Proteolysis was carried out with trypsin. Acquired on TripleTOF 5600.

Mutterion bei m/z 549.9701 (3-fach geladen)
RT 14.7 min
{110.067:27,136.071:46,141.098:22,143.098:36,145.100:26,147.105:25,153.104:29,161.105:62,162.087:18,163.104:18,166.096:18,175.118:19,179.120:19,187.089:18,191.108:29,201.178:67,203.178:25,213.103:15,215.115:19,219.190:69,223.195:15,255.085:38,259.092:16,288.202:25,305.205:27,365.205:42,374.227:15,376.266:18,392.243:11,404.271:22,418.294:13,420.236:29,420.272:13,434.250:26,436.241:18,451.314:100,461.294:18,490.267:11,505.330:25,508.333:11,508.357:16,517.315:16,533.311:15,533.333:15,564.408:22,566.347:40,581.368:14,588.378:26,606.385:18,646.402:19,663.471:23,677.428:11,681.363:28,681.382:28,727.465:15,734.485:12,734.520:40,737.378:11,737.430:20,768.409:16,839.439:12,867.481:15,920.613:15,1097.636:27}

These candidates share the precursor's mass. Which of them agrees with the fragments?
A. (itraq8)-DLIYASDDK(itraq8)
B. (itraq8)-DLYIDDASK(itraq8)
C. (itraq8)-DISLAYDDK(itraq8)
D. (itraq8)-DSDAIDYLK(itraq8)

A
Matched b and y ions stand at 8 for A, 4 for B, 5 for C and 4 for D.

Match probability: 0.99
Annotated peaks:
451.314  y1
566.347  y2
420.236  b1
681.363  y3
505.330  a2
646.402  b3
768.409  y4
533.333  b2
839.439  y5
392.243  a1